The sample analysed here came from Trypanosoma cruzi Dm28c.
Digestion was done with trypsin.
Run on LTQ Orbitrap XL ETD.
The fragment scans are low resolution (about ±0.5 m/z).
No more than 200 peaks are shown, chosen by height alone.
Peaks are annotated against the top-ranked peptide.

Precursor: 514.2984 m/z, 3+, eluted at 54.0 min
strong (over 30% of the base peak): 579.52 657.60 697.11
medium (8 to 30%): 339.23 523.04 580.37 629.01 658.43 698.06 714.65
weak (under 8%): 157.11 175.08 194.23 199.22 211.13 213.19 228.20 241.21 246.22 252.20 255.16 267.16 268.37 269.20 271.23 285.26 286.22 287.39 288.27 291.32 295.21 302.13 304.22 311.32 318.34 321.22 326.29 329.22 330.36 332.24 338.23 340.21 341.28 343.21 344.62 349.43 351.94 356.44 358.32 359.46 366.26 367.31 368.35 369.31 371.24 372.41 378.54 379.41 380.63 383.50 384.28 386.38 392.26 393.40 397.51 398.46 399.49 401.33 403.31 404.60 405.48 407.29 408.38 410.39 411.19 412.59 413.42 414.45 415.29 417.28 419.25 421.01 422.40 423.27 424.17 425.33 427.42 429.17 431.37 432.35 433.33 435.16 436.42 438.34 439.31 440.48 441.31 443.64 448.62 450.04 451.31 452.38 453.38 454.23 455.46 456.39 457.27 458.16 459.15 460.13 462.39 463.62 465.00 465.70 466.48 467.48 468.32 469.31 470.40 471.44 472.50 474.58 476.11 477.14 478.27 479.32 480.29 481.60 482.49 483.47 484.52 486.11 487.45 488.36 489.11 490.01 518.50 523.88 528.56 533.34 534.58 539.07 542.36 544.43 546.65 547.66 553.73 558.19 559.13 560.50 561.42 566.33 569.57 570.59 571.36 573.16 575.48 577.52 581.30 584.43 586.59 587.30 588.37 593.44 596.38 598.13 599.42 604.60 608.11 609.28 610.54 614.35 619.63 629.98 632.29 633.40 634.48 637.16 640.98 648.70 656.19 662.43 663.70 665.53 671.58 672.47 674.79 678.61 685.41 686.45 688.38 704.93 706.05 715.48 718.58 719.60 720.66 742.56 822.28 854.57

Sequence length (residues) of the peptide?
It has 13 residues.

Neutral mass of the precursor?
Mass (neutral) 1539.873 Da, computed as (m/z − 1.00728) × 3.

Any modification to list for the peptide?
No, nothing to report.

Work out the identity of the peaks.
304.22 y2
408.38 y6^2+
523.04 y8^2+
579.52 y9^2+
629.01 y10^2+
657.60 y11^2+
714.65 y12^2+
228.20 b2
384.28 b4
479.32 b5-H2O
480.29 b5-NH3

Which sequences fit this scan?
LNGVLTQLLREER
Certainty: 90%
Alternative assignments: LNGVLTQILREER, 10%
I/L variants: identical fragment masses.

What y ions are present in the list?
y2, y6, y8, y9, y10, y11 and y12.

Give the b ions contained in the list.
b2 and b4.

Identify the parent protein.
Retrotransposon hot spot (RHS) protein (TCDM_11283, V5B5A2), residues 64 to 76 (shared; other genes: 1).

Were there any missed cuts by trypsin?
The count is 1, after R10.